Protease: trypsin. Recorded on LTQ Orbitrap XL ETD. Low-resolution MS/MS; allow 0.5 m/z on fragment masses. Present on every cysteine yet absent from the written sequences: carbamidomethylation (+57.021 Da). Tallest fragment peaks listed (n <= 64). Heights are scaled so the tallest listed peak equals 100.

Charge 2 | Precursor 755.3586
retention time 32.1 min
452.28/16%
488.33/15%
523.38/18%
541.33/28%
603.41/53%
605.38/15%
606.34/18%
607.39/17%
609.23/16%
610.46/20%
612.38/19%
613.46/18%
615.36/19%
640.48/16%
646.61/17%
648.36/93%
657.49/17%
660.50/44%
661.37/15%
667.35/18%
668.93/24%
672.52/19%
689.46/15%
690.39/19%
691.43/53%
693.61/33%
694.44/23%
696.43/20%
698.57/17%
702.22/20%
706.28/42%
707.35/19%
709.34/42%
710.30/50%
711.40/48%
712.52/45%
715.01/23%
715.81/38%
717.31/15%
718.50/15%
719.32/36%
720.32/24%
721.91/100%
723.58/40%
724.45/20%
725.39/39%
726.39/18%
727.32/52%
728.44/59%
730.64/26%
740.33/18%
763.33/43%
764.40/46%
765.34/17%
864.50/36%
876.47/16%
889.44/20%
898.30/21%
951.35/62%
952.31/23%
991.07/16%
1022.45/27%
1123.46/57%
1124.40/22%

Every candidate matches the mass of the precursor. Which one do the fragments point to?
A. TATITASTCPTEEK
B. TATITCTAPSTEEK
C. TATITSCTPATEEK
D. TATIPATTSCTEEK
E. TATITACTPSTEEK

Best fit: A
b and y ions with a match: 9 for A, 6 for B, 4 for C, 2 for D and 7 for E.

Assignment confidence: 99%
Explained peaks: 603.41: y5, 763.33: y6, 864.50: y7, 951.35: y8, 1022.45: y9, 1123.46: y10, 488.33: b5, 541.33: b6-H2O, 889.44: b9-H2O, 952.31: y8 13C, 1124.40: y10 13C